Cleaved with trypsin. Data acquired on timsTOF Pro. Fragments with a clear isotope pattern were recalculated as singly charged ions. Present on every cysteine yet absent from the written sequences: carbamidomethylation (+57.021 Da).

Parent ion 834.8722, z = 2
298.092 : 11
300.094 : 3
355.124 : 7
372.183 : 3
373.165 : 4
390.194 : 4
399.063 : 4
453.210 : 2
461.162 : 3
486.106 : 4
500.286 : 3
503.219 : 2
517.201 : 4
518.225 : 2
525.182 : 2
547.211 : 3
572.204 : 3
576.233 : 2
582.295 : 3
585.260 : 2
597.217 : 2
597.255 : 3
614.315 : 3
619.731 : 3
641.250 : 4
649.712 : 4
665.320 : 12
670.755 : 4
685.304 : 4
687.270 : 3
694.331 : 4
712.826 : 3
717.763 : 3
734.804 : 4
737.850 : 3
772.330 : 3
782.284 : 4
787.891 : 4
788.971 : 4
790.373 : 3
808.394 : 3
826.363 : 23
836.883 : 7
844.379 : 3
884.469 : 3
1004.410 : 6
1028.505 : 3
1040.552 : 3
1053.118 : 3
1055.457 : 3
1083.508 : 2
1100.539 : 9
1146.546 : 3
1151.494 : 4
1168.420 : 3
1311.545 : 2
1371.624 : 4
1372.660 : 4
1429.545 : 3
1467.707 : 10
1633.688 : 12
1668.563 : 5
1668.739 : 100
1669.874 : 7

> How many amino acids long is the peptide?
It contains 14 residues.

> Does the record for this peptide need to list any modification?
Nope.

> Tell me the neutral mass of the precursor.
1667.730 Da, i.e. (m/z − 1.00728) × 2.

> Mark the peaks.
298.092: b2 | 355.124: b3 | 372.183: y3-H2O | 373.165: y3-NH3 | 390.194: y3 | 614.315: y10++ | 641.250: b6 | 665.320: y5 | 826.363: precursor-NH3++ | 1004.410: b9 | 1028.505: y8 | 1151.494: b10 | 1668.739: precursor

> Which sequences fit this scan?
CHGSQASYLFQQDK
Confidence in the match: confident, 99%

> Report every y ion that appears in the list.
y3, y5, y8 and y10.

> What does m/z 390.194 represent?
That's y3 at m/z 390.194, in other words the last 3 residues (QDK), charge 1+.